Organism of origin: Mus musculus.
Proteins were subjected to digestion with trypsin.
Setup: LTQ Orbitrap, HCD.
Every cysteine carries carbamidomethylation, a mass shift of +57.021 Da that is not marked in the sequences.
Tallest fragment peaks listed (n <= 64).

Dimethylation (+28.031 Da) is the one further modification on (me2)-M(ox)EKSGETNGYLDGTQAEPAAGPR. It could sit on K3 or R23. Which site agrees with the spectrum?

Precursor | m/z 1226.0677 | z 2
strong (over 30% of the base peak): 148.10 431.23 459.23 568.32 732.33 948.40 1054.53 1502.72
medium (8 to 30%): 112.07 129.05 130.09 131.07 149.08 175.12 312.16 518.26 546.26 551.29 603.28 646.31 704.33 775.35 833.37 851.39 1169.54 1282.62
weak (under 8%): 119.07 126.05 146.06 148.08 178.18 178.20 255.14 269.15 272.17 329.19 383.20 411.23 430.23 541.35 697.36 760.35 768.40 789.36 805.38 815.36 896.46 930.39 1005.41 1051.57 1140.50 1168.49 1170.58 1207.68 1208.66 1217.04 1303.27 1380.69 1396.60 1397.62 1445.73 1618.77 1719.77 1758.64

y6 at 568.32, y11 at 1054.53 and y15 at 1502.72 can be matched with the modification on K3, but not with it on R23. The modified residue is K3: (me2)-M(ox)EK(me2)SGETNGYLDGTQAEPAAGPR.

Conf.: very likely
Annotation: 1054.53 [y11]; 568.32 [y6]; 1502.72 [y15]; 833.37 [b15-H2O^2+]; 551.29 [y6-NH3]; 312.16 [y3-NH3]; 1169.54 [y12]; 175.12 [y1]; 1282.62 [b11]; 896.46 [y9]; 768.40 [y8]; 383.20 [y4-NH3]; 1445.73 [y14]; 1397.62 [b12]; 430.23 [int(EK(me2)SG)]; 697.36 [y7]; 272.17 [y2]; 329.19 [y3]; 255.14 [y2-NH3]